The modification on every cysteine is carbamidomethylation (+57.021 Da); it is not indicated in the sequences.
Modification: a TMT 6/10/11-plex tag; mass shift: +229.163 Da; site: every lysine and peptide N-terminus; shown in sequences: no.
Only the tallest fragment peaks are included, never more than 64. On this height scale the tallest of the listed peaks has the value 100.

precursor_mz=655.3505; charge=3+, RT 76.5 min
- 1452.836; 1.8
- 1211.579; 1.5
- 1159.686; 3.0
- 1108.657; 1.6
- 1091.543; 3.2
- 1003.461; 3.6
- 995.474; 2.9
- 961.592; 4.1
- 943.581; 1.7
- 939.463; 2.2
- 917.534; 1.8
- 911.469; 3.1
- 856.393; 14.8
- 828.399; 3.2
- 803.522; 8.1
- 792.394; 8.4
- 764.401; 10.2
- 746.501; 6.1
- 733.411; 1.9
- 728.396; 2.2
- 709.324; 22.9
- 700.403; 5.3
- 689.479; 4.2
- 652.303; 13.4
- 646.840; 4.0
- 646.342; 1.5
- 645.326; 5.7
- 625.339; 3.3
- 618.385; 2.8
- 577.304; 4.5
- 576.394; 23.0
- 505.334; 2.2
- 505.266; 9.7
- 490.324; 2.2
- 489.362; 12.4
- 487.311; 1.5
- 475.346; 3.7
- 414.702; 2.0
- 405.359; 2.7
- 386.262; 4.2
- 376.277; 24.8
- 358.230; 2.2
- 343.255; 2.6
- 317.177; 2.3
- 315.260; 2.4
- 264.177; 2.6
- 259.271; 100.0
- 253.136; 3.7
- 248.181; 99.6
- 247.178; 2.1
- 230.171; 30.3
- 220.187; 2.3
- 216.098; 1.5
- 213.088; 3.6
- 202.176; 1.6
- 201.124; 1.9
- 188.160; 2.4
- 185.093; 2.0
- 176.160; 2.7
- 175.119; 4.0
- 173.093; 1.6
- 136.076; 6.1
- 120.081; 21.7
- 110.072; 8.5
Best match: AGM(ox)M(ox)GFFGTGGLSLK
Probability: 99%
Also possible: none found
Mass error: -0.8 ppm
Intensity explained: 41%
Bond coverage: 12 of 14
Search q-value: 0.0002
Protein: Polyketide biosynthesis protein PksE (pksE, O34787)
Residues: 351-365
Species: Bacillus subtilis
Fragment matches:
* 230.171 = intact tag
* 376.277 = y1
* 576.394 = y3
* 709.324 = b5
* 120.081 = immonium F
* 856.393 = b6
* 652.303 = b4
* 489.362 = y2
* 505.266 = b3
* 792.394 = b6-CH4SO
* 803.522 = y6
* 746.501 = y5
* 645.326 = b5-CH4SO
* 689.479 = y4
* 961.592 = y8
* 1003.461 = b7
* 828.399 = a6
* 358.230 = b2
* 939.463 = b7-CH4SO
* 943.581 = y8-H2O
* 1108.657 = y9
* 1211.579 = b11-CH4SO
* 216.098 = internal GTG

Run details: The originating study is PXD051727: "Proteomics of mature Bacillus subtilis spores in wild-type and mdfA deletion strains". The sample was sourced from Bacillus subtilis PY79. The sample: strain: PY79; material: mature spores; extract: high pH reversed-phase peptide fraction; fraction: 8. Peptides were generated by digestion with trypsin. These spectra were measured on Orbitrap Fusion.